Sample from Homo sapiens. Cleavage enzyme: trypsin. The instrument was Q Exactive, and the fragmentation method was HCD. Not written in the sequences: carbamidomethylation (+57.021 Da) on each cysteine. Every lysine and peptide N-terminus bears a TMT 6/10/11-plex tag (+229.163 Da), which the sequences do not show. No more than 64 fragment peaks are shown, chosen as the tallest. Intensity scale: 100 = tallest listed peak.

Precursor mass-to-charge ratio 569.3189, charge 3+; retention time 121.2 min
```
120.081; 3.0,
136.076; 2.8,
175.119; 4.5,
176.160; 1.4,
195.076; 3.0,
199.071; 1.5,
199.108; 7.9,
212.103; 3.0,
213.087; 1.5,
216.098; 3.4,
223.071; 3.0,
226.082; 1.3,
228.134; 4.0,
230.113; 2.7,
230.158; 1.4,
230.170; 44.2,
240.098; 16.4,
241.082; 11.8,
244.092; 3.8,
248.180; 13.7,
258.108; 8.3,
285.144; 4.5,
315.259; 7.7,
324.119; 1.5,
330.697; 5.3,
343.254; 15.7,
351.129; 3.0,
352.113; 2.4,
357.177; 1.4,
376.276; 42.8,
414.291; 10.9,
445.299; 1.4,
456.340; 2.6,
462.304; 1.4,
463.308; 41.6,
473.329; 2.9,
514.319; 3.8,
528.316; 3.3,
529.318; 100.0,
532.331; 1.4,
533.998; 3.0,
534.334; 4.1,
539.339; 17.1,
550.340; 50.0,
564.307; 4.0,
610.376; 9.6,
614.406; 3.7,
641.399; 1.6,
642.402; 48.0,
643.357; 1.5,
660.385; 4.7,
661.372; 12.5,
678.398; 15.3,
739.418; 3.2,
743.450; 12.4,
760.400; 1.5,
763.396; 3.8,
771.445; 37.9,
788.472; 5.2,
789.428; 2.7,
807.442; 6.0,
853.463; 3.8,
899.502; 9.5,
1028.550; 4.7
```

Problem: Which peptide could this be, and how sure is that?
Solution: {"LADLEQEQSSK": "secure"}

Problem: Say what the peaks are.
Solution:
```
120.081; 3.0 ?,
136.076; 2.8 ?,
175.119; 4.5 ?,
176.160; 1.4 ?,
195.076; 3.0 ?,
199.071; 1.5 ?,
199.108; 7.9 ?,
212.103; 3.0 ?,
213.087; 1.5 ?,
216.098; 3.4 internal QS,
223.071; 3.0 ?,
226.082; 1.3 ?,
228.134; 4.0 ?,
230.113; 2.7 internal EQ-28,
230.158; 1.4 ?,
230.170; 44.2 whole tag,
240.098; 16.4 internal EQ-18,
241.082; 11.8 ?,
244.092; 3.8 ?,
248.180; 13.7 ?,
258.108; 8.3 internal EQ,
285.144; 4.5 ?,
315.259; 7.7 a1,
324.119; 1.5 ?,
330.697; 5.3 y4-18^2+,
343.254; 15.7 b1,
351.129; 3.0 ?,
352.113; 2.4 ?,
357.177; 1.4 ?,
376.276; 42.8 y1,
414.291; 10.9 b2,
445.299; 1.4 y2-18,
456.340; 2.6 ?,
462.304; 1.4 ?,
463.308; 41.6 y2,
473.329; 2.9 ?,
514.319; 3.8 ?,
528.316; 3.3 ?,
529.318; 100.0 b3,
532.331; 1.4 y3-18,
533.998; 3.0 ?,
534.334; 4.1 ?,
539.339; 17.1 ?,
550.340; 50.0 y3,
564.307; 4.0 ?,
610.376; 9.6 ?,
614.406; 3.7 a4,
641.399; 1.6 ?,
642.402; 48.0 b4,
643.357; 1.5 ?,
660.385; 4.7 y4-18,
661.372; 12.5 y4-17,
678.398; 15.3 y4,
739.418; 3.2 ?,
743.450; 12.4 a5,
760.400; 1.5 ?,
763.396; 3.8 ?,
771.445; 37.9 b5,
788.472; 5.2 ?,
789.428; 2.7 y5-18,
807.442; 6.0 y5,
853.463; 3.8 ?,
899.502; 9.5 b6,
1028.550; 4.7 b7
```

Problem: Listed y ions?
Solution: y1, y2, y3, y4 and y5.

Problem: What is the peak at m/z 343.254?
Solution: Ion b1 is the peak at m/z 343.254: the first residue (L), charge 1+.

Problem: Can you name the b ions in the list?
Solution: b1, b2, b3, b4, b5, b6 and b7.

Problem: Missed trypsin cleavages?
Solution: None were missed.